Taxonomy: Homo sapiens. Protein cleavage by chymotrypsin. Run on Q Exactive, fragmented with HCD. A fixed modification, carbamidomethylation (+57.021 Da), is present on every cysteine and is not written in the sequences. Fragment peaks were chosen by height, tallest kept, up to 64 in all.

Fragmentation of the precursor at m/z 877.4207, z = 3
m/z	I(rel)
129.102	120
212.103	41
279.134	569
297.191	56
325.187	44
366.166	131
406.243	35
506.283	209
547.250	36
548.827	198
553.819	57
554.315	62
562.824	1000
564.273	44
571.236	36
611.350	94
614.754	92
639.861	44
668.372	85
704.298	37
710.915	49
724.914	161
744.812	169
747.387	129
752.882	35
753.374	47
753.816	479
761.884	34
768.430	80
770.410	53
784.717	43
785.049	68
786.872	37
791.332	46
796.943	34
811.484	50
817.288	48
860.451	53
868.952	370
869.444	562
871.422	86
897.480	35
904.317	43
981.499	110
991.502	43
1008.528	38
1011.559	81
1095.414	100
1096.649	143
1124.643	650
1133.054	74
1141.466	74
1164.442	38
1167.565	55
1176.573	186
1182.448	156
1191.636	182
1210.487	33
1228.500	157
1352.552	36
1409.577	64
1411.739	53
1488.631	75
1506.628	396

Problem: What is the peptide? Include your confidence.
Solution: KVKRSPDEALPGGLSGCSSGSGHSPY 90%

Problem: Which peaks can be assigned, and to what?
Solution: 279.13 -> y2 | 366.17 -> y3 | 704.30 -> y7 | 791.33 -> y8 | 1095.41 -> y11 | 1182.45 -> y12 | 1352.55 -> y14 | 1409.58 -> y15 | 1506.63 -> y16 | 753.82 -> y16^2 | 811.48 -> b7 | 406.24 -> b7^2 | 1011.56 -> b9 | 506.28 -> b9^2 | 1124.64 -> b10 | 562.82 -> b10^2 | 611.35 -> b11^2 | 639.86 -> b12^2 | 668.37 -> b13^2 | 724.91 -> b14^2 | 768.43 -> b15^2 | 796.94 -> b16^2 | 1133.05 -> b23^2 | 1176.57 -> b24^2 | 1164.44 -> y12-H2O | 744.81 -> y16-H2O^2 | 553.82 -> b10-H2O^2 | 554.32 -> b10-NH3^2 | 1167.57 -> b24-H2O^2 | 1096.65 -> a10 | 871.42 -> p-H2O^3 | 212.10 -> internal PGG | 325.19 -> internal LPGG

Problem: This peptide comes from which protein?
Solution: Protein PRRC2B (PRRC2B, Q5JSZ5), residues 1466 to 1491.

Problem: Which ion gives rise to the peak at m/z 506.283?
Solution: The m/z 506.283 peak is b9^2, meaning the first 9 residues (KVKRSPDEA), charge 2+.

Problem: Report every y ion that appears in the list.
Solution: y2, y3, y7, y8, y11, y12, y14, y15 and y16.

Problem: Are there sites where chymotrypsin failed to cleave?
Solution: The missed-cleavage count is 1, with no cut after L14.